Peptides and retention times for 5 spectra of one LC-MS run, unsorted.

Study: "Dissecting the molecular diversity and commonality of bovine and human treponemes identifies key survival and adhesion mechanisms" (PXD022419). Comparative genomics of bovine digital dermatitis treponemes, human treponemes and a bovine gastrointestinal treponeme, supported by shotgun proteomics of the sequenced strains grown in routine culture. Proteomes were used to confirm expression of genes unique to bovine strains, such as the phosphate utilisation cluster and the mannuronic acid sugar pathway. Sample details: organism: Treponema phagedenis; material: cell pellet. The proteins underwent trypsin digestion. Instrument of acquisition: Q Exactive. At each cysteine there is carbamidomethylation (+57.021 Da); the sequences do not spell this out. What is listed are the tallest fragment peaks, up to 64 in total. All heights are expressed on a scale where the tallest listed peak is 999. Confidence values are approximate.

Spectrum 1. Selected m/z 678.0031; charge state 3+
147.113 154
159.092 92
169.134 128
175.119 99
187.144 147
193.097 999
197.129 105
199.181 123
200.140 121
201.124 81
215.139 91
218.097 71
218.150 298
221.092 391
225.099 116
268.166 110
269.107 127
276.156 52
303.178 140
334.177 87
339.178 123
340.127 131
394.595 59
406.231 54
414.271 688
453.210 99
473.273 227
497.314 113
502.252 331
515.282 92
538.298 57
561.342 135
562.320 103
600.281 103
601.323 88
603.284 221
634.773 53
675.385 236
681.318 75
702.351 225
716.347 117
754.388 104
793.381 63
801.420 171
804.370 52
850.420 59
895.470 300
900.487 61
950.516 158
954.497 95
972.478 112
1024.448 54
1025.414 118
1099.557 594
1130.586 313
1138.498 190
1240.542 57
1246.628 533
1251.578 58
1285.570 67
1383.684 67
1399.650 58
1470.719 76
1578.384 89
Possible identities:
1) GYIIDSHFGFGYNFPVAK: almost certain
Annotated peaks: a2 (193.10) | y4 (414.27) | y10 (1099.56) | y11 (1246.63) | b2 (221.09) | y8 (895.47) | y2 (218.15) | y6 (675.39) | y1 (147.11) | y5 (561.34) | DSH internal (340.13) | PV-CO internal (169.13) | y2-H2O (200.14) | SH internal (225.10) | PVA internal (268.17) | PV internal (197.13) | IDSH internal (453.21) | b3 (334.18) | y2-NH3 (201.12) | y13 (1470.72) | y12 (1383.68) | y14++ (793.38)
tR = 66.8 min

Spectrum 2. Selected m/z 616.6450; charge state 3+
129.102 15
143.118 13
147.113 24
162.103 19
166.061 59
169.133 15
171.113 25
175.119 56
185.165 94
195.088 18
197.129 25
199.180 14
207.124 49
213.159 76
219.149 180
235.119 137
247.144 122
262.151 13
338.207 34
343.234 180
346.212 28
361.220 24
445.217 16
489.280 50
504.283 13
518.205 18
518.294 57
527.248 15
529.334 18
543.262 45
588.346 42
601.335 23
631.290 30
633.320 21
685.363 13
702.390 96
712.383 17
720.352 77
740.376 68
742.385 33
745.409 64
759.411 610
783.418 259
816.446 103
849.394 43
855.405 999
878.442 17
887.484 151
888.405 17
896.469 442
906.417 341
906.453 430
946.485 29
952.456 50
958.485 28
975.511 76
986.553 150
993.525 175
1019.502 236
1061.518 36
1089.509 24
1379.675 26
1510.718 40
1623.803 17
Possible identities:
1) [Gln->pyro-Glu]-QLLMDRDPHGNVQVSR: almost certain
Annotated peaks: b7 (855.41) | y7 (759.41) | y8 (896.47) | y9 (993.53) | PH internal (235.12) | y6 (702.39) | y9-H2O (975.51) | b6 (740.38) | y1 (175.12) | y4 (489.28) | b8 (952.46) | PH-CO internal (207.12) | y5 (588.35) | y13 (1510.72) | a9 (1061.52) | b3 (338.21) | y7-NH3 (742.39) | y12 (1379.68) | a2 (197.13) | y3 (361.22) | b9 (1089.51) | HG internal (195.09) | MDRD internal (518.21) | a6 (712.38) | y14 (1623.80) | y6-NH3 (685.36) | y2 (262.15)
Probably mixed in: FVVAASESVPVK (2+), giving y1 (147.11) | b2 (247.14) | y3 (343.23) | b3 (346.21) | y5 (529.33) | y7 (745.41) | y8 (816.45) | y9 (887.48) | y10 (986.55)
tR = 42.2 min

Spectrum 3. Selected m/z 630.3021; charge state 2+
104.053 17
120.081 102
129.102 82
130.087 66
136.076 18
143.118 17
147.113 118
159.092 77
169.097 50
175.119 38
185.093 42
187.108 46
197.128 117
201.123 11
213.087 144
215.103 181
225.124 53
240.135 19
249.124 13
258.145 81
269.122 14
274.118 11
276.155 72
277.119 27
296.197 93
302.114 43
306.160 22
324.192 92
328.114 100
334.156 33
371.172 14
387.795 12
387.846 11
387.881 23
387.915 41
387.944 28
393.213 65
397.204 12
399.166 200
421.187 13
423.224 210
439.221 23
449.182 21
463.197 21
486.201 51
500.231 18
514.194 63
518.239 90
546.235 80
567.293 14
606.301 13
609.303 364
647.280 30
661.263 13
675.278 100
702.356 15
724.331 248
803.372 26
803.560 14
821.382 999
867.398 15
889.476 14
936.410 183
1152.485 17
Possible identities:
1) [Gln->pyro-Glu]-QLVDPDWFEK: almost certain
Annotated peaks: y6 (821.38) | y4 (609.30) | y5 (724.33) | y3 (423.22) | PDW internal (399.17) | y7 (936.41) | VD internal (215.10) | DP internal (213.09) | y1 (147.11) | a2 (197.13) | imm. F (120.08) | PDWFE internal (675.28) | DPD internal (328.11) | a3 (296.20) | b3 (324.19) | y8++ (518.24) | y1-H2O (129.10) | y2-H2O (258.15) | PDWF internal (546.24) | imm. W (159.09) | y2 (276.16) | y1-NH3 (130.09) | DPDW internal (514.19) | b2 (225.12) | VD-CO internal (187.11) | DW internal (302.11) | DP-CO internal (185.09) | WF internal (334.16) | FE internal (277.12) | y6-H2O (803.37) | b4 (439.22) | WF-CO internal (306.16) | DWF internal (449.18) | WFE internal (463.20) | FE-CO internal (249.12) | DW-CO internal (274.12)
tR = 79.2 min

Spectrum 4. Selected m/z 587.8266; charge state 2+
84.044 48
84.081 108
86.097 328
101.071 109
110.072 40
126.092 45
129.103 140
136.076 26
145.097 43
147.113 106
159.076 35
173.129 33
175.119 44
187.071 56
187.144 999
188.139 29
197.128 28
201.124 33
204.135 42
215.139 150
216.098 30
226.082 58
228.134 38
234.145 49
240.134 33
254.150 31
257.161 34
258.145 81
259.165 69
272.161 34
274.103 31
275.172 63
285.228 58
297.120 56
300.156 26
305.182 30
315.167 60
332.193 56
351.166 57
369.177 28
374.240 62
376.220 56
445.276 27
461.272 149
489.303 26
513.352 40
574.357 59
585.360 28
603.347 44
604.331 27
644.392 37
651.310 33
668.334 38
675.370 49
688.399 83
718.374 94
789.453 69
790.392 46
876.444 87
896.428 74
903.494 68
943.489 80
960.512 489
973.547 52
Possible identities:
1) TLGNTNLSVQK: almost certain
Annotated peaks: a2 (187.14) | y9 (960.51) | imm. L/I (86.10) | b2 (215.14) | y4 (461.27) | y1-H2O (129.10) | imm. Q (101.07) | imm. K-NH3 (84.08) | y1 (147.11) | y6 (688.40) | y2-NH3 (258.15) | y9-NH3 (943.49) | y7 (789.45) | y8 (903.49) | y2 (275.17) | y3 (374.24) | NLS internal (315.17) | y5 (574.36) | imm. Q-NH3 (84.04) | NL internal (228.13) | b3 (272.16) | y2-H2O (257.16) | LS internal (201.12) | LS-CO internal (173.13) | b3-H2O (254.15) | NT internal (216.10) | b4-NH3 (369.18) | b2-H2O (197.13)
tR = 32.4 min

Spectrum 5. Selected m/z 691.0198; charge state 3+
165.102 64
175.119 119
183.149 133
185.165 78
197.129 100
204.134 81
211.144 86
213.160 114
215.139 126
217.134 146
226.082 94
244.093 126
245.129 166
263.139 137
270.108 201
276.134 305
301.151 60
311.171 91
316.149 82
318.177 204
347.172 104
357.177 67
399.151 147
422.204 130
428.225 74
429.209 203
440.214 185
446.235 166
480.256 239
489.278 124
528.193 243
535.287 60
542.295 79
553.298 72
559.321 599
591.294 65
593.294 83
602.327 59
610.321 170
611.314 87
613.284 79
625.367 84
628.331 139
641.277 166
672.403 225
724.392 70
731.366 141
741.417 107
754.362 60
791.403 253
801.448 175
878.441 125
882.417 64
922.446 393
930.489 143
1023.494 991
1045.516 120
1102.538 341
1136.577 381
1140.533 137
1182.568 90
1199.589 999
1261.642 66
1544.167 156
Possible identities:
1) ENITIGIMPGDEEILQNGK: almost certain
Annotated peaks: y11 (1199.59) | y5 (559.32) | y10 (1102.54) | PGDEE internal (528.19) | y6 (672.40) | y3 (318.18) | y4-NH3 (429.21) | PGD internal (270.11) | b4-H2O (440.21) | y7 (801.45) | b6-H2O (610.32) | y4 (446.24) | PGDEEI internal (641.28) | PGDE internal (399.15) | y8 (930.49) | b6 (628.33) | IT internal (215.14) | b2 (244.09) | y9 (1045.52) | b7 (741.42) | IT-H2O internal (197.13) | b2-H2O (226.08) | y11-NH3 (1182.57) | y2 (204.13) | y5-NH3 (542.30) | y4-H2O (428.23) | b5-H2O (553.30) | b7-NH3 (724.39) | b3 (357.18) | y11-H2O++ (591.29) | y3-NH3 (301.15)
Probably mixed in: FPITMVPDTFGR (2+), giving y1 (175.12) | b2 (245.13) | y4 (480.26) | y7 (791.40) | y8 (922.45) | y9 (1023.49) | y10 (1136.58)
tR = 63.6 min